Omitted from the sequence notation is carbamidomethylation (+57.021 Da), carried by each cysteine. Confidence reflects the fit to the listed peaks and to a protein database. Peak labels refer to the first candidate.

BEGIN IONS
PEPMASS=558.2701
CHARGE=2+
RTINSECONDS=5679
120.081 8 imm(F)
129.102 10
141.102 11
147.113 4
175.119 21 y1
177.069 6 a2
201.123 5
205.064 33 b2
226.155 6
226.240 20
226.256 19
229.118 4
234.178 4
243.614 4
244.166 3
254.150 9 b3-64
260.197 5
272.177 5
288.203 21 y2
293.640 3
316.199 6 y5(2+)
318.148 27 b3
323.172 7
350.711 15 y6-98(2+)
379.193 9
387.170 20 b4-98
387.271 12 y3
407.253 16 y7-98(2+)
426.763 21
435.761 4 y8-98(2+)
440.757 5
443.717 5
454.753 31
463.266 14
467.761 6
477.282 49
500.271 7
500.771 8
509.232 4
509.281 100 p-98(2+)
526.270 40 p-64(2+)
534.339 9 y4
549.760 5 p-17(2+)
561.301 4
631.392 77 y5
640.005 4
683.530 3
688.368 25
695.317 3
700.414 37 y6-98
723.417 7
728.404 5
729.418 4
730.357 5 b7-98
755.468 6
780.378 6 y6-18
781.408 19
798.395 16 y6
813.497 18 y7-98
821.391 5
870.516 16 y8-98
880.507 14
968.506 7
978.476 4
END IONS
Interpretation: M(ox)GLS(ph)PFVLR - near certain
Modifications: oxidation on M1 and phosphorylation on S4 | Elemental formula: C47H79N12O15PS | Monoisotopic mass: 1114.5246 Da | Precursor mass error: +0.9 ppm | Matched intensity: 58% | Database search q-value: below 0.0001 | Neutral mass: 1114.526 Da | Order not shown by the fragments: M1-G2

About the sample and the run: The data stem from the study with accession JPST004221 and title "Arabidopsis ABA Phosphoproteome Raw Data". The biological source of the sample is Arabidopsis thaliana. The sample: strain: Col-0; genotype: wild type; material: root; treatment: abscisic acid (ABA); dose: 50 µM; time: 0 min; extract: phosphopeptide enrichment (HAMMOC). The proteins had been digested by trypsin. MS2 spectra: HCD, acquired on Q Exactive.